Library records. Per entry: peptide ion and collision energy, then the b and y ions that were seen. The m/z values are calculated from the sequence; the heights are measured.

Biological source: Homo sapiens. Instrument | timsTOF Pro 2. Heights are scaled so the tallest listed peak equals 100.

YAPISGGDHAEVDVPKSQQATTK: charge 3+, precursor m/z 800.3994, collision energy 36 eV
    332.160 58 "b3+"
    349.208 100 "y3+"
    445.245 65 "b4+"
    532.277 72 "b5+"
    544.309 89 "y10++"
    548.304 28 "y5+"
    599.280 54 "b12++"
    646.320 80 "b7+"
    676.362 68 "y6+"
    715.878 50 "y13++"
    763.394 50 "y7+"
    926.447 82 "b18++"
    934.461 77 "y18++"
    969.442 38 "b10+"
    977.977 61 "y19++"
    988.542 64 "y9+"
    1034.519 89 "y20++"
    1083.045 64 "y21++"
    1087.611 63 "y10+"
    1202.638 35 "y11+"

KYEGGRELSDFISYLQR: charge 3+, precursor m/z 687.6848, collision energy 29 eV
    333.682 100 "y5++"
    467.243 62 "b8++"
    568.273 59 "b10++"
    579.325 29 "y4+"
    641.807 64 "b11++"
    666.357 64 "y5+"
    698.349 59 "b12++"
    820.923 63 "y14++"
    885.444 39 "y15++"
    926.509 53 "y7+"
    943.968 66 "b16++"
    966.976 59 "y16++"

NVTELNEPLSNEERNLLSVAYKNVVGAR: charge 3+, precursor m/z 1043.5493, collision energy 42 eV
    444.209 47 "b4+"
    538.814 100 "y10++"
    557.293 27 "b5+"
    743.452 22 "y7+"
    906.516 36 "y8+"
    977.553 44 "y9+"
    1027.013 71 "b18++"
    1076.621 45 "y10+"
    1112.066 64 "b20++"
    1276.737 40 "y12+"

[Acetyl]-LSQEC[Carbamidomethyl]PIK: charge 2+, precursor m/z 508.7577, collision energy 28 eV
    243.134 27 "b2+"
    371.193 38 "b3+"
    500.235 20 "b4+"
    517.280 100 "y4+"
    646.323 100 "y5+"
    757.319 20 "b6+"
    774.381 54 "y6+"

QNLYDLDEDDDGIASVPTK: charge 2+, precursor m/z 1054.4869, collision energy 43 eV
    248.160 31 "y2+"
    345.213 100 "y3+"
    356.193 55 "b3+"
    519.256 34 "b4+"
    531.314 14 "y5+"
    602.351 46 "y6+"
    634.283 12 "b5+"
    772.456 18 "y8+"
    862.394 29 "b7+"
    887.483 12 "y9+"
    1002.510 57 "y10+"
    1117.537 31 "y11+"
    1246.580 14 "y12+"
    1361.607 51 "y13+"
    1506.623 40 "b13+"
    1589.718 31 "y15+"

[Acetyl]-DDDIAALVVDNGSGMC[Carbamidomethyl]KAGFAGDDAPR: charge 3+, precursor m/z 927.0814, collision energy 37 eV
    272.172 7 "y2+"
    273.072 12 "b2+"
    343.209 11 "y3+"
    388.099 34 "b3+"
    453.209 7 "y9++"
    458.236 4 "y4+"
    501.183 76 "b4+"
    552.775 4 "y11++"
    572.220 89 "b5+"
    573.263 2 "y5+"
    630.284 28 "y6+"
    632.791 20 "y12++"
    643.257 100 "b6+"
    698.311 8 "y13++"
    701.321 18 "y7+"
    726.822 19 "y14++"
    756.341 96 "b7+"
    770.338 9 "y15++"
    798.848 8 "y16++"
    848.390 9 "y8+"
    855.409 74 "b8+"
    855.870 29 "y17++"
    902.398 9 "b17++"
    905.411 17 "y9+"
    913.383 32 "y18++"
    937.917 5 "b18++"
    954.478 20 "b9+"
    962.917 68 "y19++"
    966.427 8 "b19++"
    976.448 6 "y10+"
    1012.452 88 "y20++"
    1039.962 3 "b20++"
    1068.994 53 "y21++"
    1069.505 38 "b10+"
    1075.480 8 "b21++"
    1103.991 9 "b22++"
    1104.512 44 "y22++"
    1104.543 4 "y11+"
    1140.031 63 "y23++"
    1161.504 4 "b23++"
    1183.548 5 "b11+"
    1196.573 3 "y24++"
    1219.018 3 "b24++"
    1240.569 2 "b12+"
    1264.574 4 "y12+"
    1311.600 3 "y26++"
    1327.601 3 "b13+"
    1515.663 3 "b15+"
    1539.668 2 "y15+"

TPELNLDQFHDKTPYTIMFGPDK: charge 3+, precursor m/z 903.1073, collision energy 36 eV
    328.150 40 "b3+"
    555.277 39 "b5+"
    563.282 39 "y5+"
    584.789 55 "y10++"
    655.804 44 "b11++"
    668.361 28 "b6+"
    699.360 53 "y12++"
    770.376 100 "b13++"
    783.388 43 "b7+"
    950.957 36 "b16++"
    962.967 35 "y16++"
    1073.020 18 "b18++"
    1134.044 51 "y19++"
    1168.571 24 "y10+"
    1255.107 41 "y21++"
    1269.618 28 "y11+"

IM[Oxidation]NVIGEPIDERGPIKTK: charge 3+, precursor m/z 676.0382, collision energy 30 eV
    261.127 33 "b2+"
    375.170 29 "b3+"
    376.255 15 "y3+"
    400.261 26 "y7++"
    464.782 22 "y8++"
    474.238 57 "b4+"
    587.322 18 "b5+"
    627.364 21 "y11++"
    691.886 16 "y12++"
    720.396 53 "y13++"
    773.386 16 "b7+"
    776.938 100 "y14++"
    799.515 10 "y7+"
    826.473 26 "y15++"
    870.439 11 "b8+"
    883.494 94 "y16++"
    889.977 15 "b16++"
    957.012 16 "y17++"
    1043.584 6 "y9+"
    1098.550 14 "b10+"
    1253.721 11 "y11+"

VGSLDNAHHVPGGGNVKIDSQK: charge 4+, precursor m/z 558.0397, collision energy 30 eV
    275.171 20 "y2+"
    362.203 33 "y3+"
    466.223 32 "b9++"
    472.240 38 "b5+"
    477.230 58 "y4+"
    551.796 39 "y11++"
    590.314 29 "y5+"
    600.323 100 "y12++"
    718.386 12 "y14++"
    718.409 66 "y6+"
    786.916 55 "y15++"
    817.478 14 "y7+"
    931.438 43 "b9+"
    931.521 24 "y8+"
    936.969 57 "y18++"
    988.542 27 "y9+"
    993.511 37 "y19++"
    1030.506 28 "b10+"
    1102.585 6 "y11+"
    1199.638 25 "y12+"

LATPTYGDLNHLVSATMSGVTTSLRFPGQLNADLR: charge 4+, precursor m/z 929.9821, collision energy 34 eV
    286.176 43 "b3+"
    643.852 81 "y11++"
    698.367 10 "b13++"
    743.910 45 "y13++"
    777.402 91 "b15++"
    844.958 49 "y15++"
    932.472 71 "b9+"
    936.962 52 "b18++"
    966.518 67 "y18++"
    1130.595 100 "y10+"
    1159.570 78 "b23++"
    1183.574 41 "b11+"
    1211.131 28 "y23++"

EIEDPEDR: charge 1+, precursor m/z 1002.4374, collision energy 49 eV
    290.146 63 "y2+"
    419.188 28 "y3+"
    516.241 100 "y4+"
    631.268 37 "y5+"
    760.311 39 "y6+"
    873.395 9 "y7+"

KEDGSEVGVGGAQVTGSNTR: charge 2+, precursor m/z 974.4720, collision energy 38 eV
    534.263 100 "y5+"
    646.268 15 "b6+"
    745.336 42 "b7+"
    901.426 85 "b9+"
    933.475 79 "y9+"
    958.448 100 "b10+"
    990.496 32 "y10+"
    1015.469 44 "b11+"
    1047.518 33 "y11+"
    1086.506 73 "b12+"
    1203.608 64 "y13+"

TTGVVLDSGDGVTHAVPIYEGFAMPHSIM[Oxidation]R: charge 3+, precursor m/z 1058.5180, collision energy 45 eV
    359.193 81 "b4+"
    458.261 91 "b5+"
    522.270 90 "y4+"
    553.268 59 "y9++"
    571.345 29 "b6+"
    686.372 96 "b7+"
    756.382 87 "y6+"
    773.404 84 "b8+"
    803.907 58 "b17++"
    832.900 99 "y14++"
    887.423 18 "y7+"
    945.452 33 "b10+"
    958.460 51 "y8+"
    1006.502 86 "b20++"
    1035.013 47 "b21++"
    1105.528 44 "y9+"
    1115.051 29 "y20++"
    1144.066 71 "b23++"
    1302.104 100 "y24++"
    1358.646 85 "y25++"
    1410.686 66 "b15+"
    1509.754 14 "b16+"

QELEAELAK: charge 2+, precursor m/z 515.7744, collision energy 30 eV
    218.150 24 "y2+"
    258.108 59 "b2+"
    331.234 21 "y3+"
    371.193 37 "b3+"
    460.277 40 "y4+"
    500.235 10 "b4+"
    531.314 94 "y5+"
    571.272 19 "b5+"
    660.356 100 "y6+"
    700.315 9 "b6+"
    773.440 98 "y7+"
    884.436 27 "b8+"
    902.483 45 "y8+"